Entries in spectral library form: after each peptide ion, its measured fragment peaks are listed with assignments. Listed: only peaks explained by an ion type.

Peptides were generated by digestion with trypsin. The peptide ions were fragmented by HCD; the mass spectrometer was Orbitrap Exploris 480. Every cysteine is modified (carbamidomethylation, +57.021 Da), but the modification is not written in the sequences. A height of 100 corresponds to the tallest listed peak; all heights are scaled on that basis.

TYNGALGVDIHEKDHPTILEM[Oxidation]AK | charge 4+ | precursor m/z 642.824
110.071, 3.6 = immonium H
129.102, 4.9 = y1-H2O
136.076, 16.6 = immonium Y
147.113, 3.9 = y1
171.113, 2.6 = internal-LG
172.072, 12.1 = internal-NG
237.123, 100.0 = a2
243.109, 21.4 = internal-NGA
247.110, 2.2 = b2-H2O
265.118, 16.8 = b2
278.113, 2.7 = internal-YN
356.193, 2.3 = internal-NGAL
361.150, 3.6 = b3-H2O
365.185, 2.4 = y3
379.161, 2.2 = b3
459.751, 10.3 = y8^2
522.264, 2.4 = y13^3
559.959, 3.7 = y14^3
607.312, 3.9 = y5
650.332, 12.0 = y17^3
688.026, 13.8 = y18^3
711.705, 4.0 = y19^3
714.363, 2.3 = y12^2
714.866, 2.4 = y12^2 13C
720.397, 3.3 = y6
730.712, 11.3 = y20^3
768.726, 11.0 = y21^3
782.893, 7.6 = y13^2
821.446, 3.0 = y7
839.437, 5.8 = y14^2
854.498, 3.6 = y8-CH4SO
864.948, 3.5 = y15-CH4SO^2
896.949, 9.5 = y15^2
918.496, 9.7 = y8
942.994, 9.3 = y17-CH4SO^2
946.482, 5.0 = y16^2
965.988, 2.6 = y17-H2O^2
974.993, 22.5 = y17^2
999.535, 4.6 = y18-CH4SO^2
1031.527, 15.3 = y18^2
1055.555, 2.3 = y9
Match confidence: 0.99

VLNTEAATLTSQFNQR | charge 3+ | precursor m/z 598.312
101.071, 14.6 = immonium Q
120.081, 59.4 = immonium F
171.076, 8.3 = internal-TS-H2O
175.119, 30.1 = y1
185.165, 91.3 = a2
187.144, 12.3 = internal-TL-CO
188.103, 8.1 = internal-NT-CO
189.087, 7.7 = internal-TS
198.087, 8.0 = internal-NT-H2O
213.160, 44.0 = b2
215.139, 12.0 = internal-TL
216.098, 32.1 = internal-NT
228.134, 12.0 = internal-LN
303.177, 7.6 = y2
327.202, 10.3 = b3
416.177, 8.6 = internal-NTEA
417.220, 36.6 = y3
557.296, 7.5 = b5
564.289, 82.8 = y4
610.319, 7.6 = b6-H2O
628.330, 10.8 = b6
675.321, 10.8 = y5-NH3
683.338, 10.3 = y12^2
692.347, 51.9 = y5
762.352, 11.2 = y6-NH3
779.379, 100.0 = y6
782.403, 29.5 = b8-H2O
800.416, 11.0 = b8
863.401, 8.4 = y7-NH3
880.426, 96.5 = y7
993.512, 16.4 = y8
1076.548, 7.4 = y9-H2O
1094.560, 14.6 = y9
1165.600, 9.3 = y10
Match confidence: 0.99

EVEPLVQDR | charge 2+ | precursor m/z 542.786
102.055, 24.6 = a1
175.119, 18.0 = y1
183.149, 12.7 = internal-PL-CO
201.123, 48.3 = a2
209.092, 3.4 = internal-EP-H2O
211.108, 17.0 = b2-H2O
211.144, 8.1 = internal-PL
227.103, 4.7 = internal-EP
229.118, 19.5 = b2
290.146, 6.0 = y2
310.212, 1.9 = internal-PLV
340.150, 3.2 = b3-H2O
358.160, 2.9 = b3
364.208, 41.7 = y6^2
401.177, 2.9 = y3-NH3
418.205, 30.4 = y3
437.202, 4.8 = b4-H2O
517.273, 31.5 = y4
630.357, 17.5 = y5
710.386, 2.7 = y6-NH3
727.410, 100.0 = y6
838.441, 7.6 = y7-H2O
856.452, 27.0 = y7
Match confidence: 0.99

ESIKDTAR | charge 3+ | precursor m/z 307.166
102.055, 18.4 = a1
112.087, 7.0 = immonium R-NH3
158.093, 7.4 = y1-NH3
175.119, 49.8 = y1
189.087, 8.6 = a2
199.071, 14.2 = b2-H2O
220.629, 9.6 = b4-H2O^2
229.129, 8.9 = y2-NH3
244.127, 12.7 = internal-KD
246.156, 82.1 = y2
286.661, 22.0 = y5-H2O^2
295.667, 56.4 = y5^2
343.201, 7.4 = y6-H2O^2
347.204, 51.6 = y3
352.209, 13.9 = y6^2
386.717, 11.6 = y7-H2O^2
395.723, 23.0 = y7^2
444.220, 22.5 = y4-H2O
462.231, 100.0 = y4
555.277, 14.0 = b5-H2O
590.326, 31.5 = y5
Match confidence: 0.99

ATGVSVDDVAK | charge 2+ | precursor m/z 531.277
129.102, 37.5 = y1-H2O
130.086, 3.8 = y1-NH3
145.097, 40.0 = a2
147.113, 10.3 = y1
155.082, 11.2 = b2-H2O
157.097, 5.3 = internal-GV
159.077, 5.6 = internal-TG
159.113, 4.0 = internal-VS-CO
173.092, 30.8 = b2
187.108, 5.4 = internal-VS
201.123, 3.6 = y2-NH3
212.103, 39.0 = b3-H2O
218.150, 10.6 = y2
230.114, 7.4 = b3
244.129, 2.6 = internal-GVS
258.145, 4.6 = internal-TGV
301.187, 19.8 = a4
317.218, 7.0 = y3
329.182, 4.9 = b4
330.130, 3.8 = internal-VDD
417.161, 9.0 = internal-SVDD
432.246, 6.9 = y4
522.271, 4.2 = prec-H2O^2
547.273, 17.3 = y5
646.341, 17.8 = y6
715.362, 2.8 = y7-H2O
733.373, 100.0 = y7
832.442, 12.0 = y8
889.463, 59.9 = y9
990.509, 3.0 = y10
Match confidence: 0.99